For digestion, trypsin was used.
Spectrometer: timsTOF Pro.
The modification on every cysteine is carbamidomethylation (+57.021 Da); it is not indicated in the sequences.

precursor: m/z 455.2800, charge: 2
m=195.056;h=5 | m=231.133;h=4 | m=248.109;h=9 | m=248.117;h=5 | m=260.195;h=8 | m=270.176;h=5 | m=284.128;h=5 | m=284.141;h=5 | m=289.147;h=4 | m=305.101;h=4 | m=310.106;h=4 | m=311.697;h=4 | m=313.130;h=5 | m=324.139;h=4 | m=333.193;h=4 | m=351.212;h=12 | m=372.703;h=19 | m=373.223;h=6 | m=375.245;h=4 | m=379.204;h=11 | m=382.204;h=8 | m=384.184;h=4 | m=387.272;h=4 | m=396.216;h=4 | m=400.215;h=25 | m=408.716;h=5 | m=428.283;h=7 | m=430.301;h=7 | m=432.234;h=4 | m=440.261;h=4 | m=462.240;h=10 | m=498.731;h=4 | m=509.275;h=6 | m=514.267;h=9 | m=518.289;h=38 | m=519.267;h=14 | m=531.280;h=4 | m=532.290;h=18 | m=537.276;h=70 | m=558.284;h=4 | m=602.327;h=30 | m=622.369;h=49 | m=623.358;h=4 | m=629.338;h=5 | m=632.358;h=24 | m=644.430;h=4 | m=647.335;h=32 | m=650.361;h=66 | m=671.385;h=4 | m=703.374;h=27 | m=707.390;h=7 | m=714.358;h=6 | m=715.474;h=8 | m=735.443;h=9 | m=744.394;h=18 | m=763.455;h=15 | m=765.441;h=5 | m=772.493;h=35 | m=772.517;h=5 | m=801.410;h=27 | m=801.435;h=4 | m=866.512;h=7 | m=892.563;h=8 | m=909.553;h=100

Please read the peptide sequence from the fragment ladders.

Precursor record: m/z 455.2800 | charge 2+ | neutral mass 908.545 Da.

For the y series, read from the C-terminus and start from water plus a proton (19.018):
y2 260.195: +241.177 = a gap, perhaps K + L/I
y4 430.301: +170.106 = a gap, perhaps A + V, or G + L/I
y6 644.430: +214.129 = a gap, perhaps L/I + T
y7 715.474: +71.044 = A
y8 772.493: +57.019 = G
From: last y ion; to: whole peptide (MH+); difference: 137.06 = H

Beginning at a proton (1.007), read the b ions from the N-terminus:
b? 379.204: +378.197 = a stretch of undetermined residues
b? 537.276: +158.072 = a gap, perhaps A + S, or G + T
b? 650.361: +113.085 = L/I
b? 763.455: +113.094 = L/I
Mass difference, last b ion to MH+ minus H2O: 128.09 = K

The complement of y 644.430 lies 113.07 from b 379.204: L/I
The complement of y 430.301 lies 101.06 from b 379.204: T
The complement of y 430.301 lies 57.02 from b 537.276: G

The peptide matched here is HGAITGIIK; its mass is calculated as 908.544 Da. The steps do not tell L from I, so the letters chosen there are not shown by the ladders.

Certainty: 99%
Peaks accounted for: [(248.117, "b3-H2O"), (260.195, "y2"), (351.212, "a4"), (373.223, "b8-H2O^2"), (379.204, "b4"), (430.301, "y4"), (462.240, "b5-H2O"), (519.267, "b6-H2O"), (537.276, "b6"), (622.369, "a7"), (632.358, "b7-H2O"), (644.430, "y6"), (650.361, "b7"), (715.474, "y7"), (735.443, "a8"), (763.455, "b8"), (772.493, "y8"), (909.553, "parent")]